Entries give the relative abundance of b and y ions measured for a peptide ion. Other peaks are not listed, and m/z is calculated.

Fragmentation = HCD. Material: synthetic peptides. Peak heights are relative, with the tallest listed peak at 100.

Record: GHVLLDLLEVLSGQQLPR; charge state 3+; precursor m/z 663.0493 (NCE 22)
175.119,4 = y1
272.172,32 = y2
385.256,6 = y3
431.263,7 = b8++
449.759,6 = y8++
495.785,24 = b9++
545.319,62 = b10++
601.861,26 = b11++
698.394,90 = y6
748.435,9 = b7
785.426,100 = y7
858.488,9 = b16++
898.510,24 = y8
990.562,33 = b9
1089.630,31 = b10

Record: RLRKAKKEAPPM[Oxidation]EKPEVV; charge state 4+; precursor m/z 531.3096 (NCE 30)
118.086,33 = y1
217.155,13 = y2
393.588,95 = b10+++
425.938,30 = b11+++
443.250,7 = y4
474.950,10 = b12+++
505.833,9 = b8++
521.268,21 = y9++
541.351,48 = b9++
560.663,17 = b14+++
636.028,72 = b16+++
669.051,100 = b17+++
700.388,9 = y6
776.443,12 = b13++
840.491,14 = b14++
847.423,8 = y7
944.476,22 = y8

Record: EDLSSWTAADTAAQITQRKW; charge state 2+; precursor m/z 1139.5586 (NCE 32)
245.077,38 = b2
358.161,25 = b3
445.193,9 = b4
489.293,15 = y3
532.225,13 = b5
617.352,21 = y4
718.399,68 = y5
730.386,12 = y13++
780.910,19 = y14++
831.484,27 = y6
873.950,30 = y15++
917.466,31 = y16++
959.542,33 = y7
1017.524,35 = y18++
1030.579,56 = y8
1076.453,12 = b10
1101.616,37 = y9
1202.664,100 = y10
1317.691,76 = y11
1388.728,92 = y12
1459.765,91 = y13
1560.813,79 = y14
1746.892,21 = y15

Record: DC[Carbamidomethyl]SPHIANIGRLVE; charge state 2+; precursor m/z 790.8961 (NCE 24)
148.060,2 = y1
247.129,2 = y2
276.065,5 = b2
360.213,1 = y3
363.097,5 = b3
460.150,1 = b4
516.314,2 = y4
561.325,9 = y10++
573.336,17 = y5
597.209,17 = b5
609.851,60 = y11++
611.293,11 = b11++
653.367,18 = y12++
667.835,36 = b12++
686.420,7 = y6
710.293,27 = b6
717.370,100 = b13++
733.383,64 = y13++
781.330,13 = b7
800.462,16 = y7
871.500,44 = y8
895.373,5 = b8
984.584,14 = y9
1008.457,8 = b9
1121.643,5 = y10
1218.695,10 = y11
1305.727,2 = y12